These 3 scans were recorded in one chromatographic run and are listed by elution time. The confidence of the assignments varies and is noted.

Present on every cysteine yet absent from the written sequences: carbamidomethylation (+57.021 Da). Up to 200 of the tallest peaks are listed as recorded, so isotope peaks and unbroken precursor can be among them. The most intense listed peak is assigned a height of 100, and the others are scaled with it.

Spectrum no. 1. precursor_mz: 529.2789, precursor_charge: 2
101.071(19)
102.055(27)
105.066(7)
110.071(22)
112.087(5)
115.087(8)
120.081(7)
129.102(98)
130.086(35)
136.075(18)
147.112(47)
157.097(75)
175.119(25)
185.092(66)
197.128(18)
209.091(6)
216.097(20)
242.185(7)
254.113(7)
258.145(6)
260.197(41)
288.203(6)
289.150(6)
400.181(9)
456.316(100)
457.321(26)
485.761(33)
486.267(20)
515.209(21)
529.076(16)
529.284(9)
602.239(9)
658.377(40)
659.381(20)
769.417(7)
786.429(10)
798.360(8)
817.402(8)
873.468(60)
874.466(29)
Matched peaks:
147.11	y1 +K
260.20	y2 +L
456.32	y4 +PV
658.38	y6 +SD
786.43	y7 +Q
873.47	y8 +S
485.76	y9^2 +P
185.09	b2 +SP
400.18	b4 +SQ
602.24	b6 +SD
798.36	b8 +PV
129.10	y1-H2O
130.09	y1-NH3
242.19	y2-H2O
254.11	b3-H2O
157.10	a2
197.13	internal PV
216.10	internal SQ
515.21	internal PSQSD
101.07	imm. Q
457.32	y4 13C
486.27	y9^2 13C
659.38	y6 13C
874.47	y8 13C
Possible peptides:
  SPSQSDPVLK: 0.99

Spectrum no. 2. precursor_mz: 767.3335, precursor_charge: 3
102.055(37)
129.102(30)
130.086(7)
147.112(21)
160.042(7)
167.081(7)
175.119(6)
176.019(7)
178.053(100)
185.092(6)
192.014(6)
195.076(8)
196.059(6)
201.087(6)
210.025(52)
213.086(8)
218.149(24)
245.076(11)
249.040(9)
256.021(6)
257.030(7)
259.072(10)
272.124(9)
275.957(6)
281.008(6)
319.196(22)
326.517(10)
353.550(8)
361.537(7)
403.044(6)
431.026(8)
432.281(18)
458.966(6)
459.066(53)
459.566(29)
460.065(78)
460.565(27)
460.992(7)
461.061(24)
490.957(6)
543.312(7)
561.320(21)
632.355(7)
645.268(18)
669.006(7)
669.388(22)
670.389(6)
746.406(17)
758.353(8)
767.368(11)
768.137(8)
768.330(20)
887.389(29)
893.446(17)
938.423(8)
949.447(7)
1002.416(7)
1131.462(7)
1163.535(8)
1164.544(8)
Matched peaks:
147.11	y1 +K
218.15	y2 +A
319.20	y3 +T
432.28	y4 +L
561.32	y5 +E
632.36	y6 +A
746.41	y7 +N
893.45	y8 +M(ox)
129.10	y1-H2O
130.09	y1-NH3
543.31	y5-H2O
213.09	b2-CH4SO
259.07	b2-H2O
645.27	b5-H2O
758.35	b6-H2O
887.39	b7-H2O
1002.42	b8-H2O
1131.46	b9-H2O
102.06	a1
Possible peptides:
  EM(ox)TERLEDEEEM(ox)NAELTAK: 0.90

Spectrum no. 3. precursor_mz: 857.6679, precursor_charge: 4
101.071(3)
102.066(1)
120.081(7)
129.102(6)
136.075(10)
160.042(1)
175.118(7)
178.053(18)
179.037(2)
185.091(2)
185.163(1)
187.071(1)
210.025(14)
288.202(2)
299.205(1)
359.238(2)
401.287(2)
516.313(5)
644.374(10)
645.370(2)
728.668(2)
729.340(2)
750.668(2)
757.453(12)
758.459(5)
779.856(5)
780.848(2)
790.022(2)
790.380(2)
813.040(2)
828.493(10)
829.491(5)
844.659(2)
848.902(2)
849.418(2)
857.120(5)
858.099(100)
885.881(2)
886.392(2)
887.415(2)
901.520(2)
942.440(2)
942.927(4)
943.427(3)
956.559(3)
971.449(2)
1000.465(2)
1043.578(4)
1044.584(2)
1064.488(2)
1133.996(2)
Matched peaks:
175.12	y1 +R
288.20	y2 +I
401.29	y3 +I
516.31	y4 +D
644.37	y5 +Q
757.45	y6 +I
828.49	y7 +A
956.56	y8 +Q
1043.58	y9 +S
299.21	b3 +KAV
729.34	b13^2
779.86	b14^2 +T
885.88	b16^2 +PD
942.44	b17^2 +I
971.45	b28^3
1134.00	b22-NH3^2
101.07	imm. Q
758.46	y6 13C
829.49	y7 13C
1044.58	y9 13C
Possible peptides:
  KAVLASM(ox)DNENMHTPDIGGQGTTSQAIQDIIR: 0.50
  KAVLASMDNENM(ox)HTPDIGGQGTTSQAIQDIIR: 0.40
Positional isomers that this scan does not fully resolve.

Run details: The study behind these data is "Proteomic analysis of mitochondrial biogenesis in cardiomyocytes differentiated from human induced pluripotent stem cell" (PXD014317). The study's record names Homo sapiens and Mus musculus. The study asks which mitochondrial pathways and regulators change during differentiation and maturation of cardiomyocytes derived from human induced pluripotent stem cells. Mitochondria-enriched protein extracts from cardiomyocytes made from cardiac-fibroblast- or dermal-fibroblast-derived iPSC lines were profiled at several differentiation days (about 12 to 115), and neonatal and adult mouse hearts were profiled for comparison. Conditions of this sample: material: heart; time: neonatal (postnatal day 1); extract: mitochondria-enriched protein extract. The protease here was trypsin. Instrument for these spectra: Q Exactive.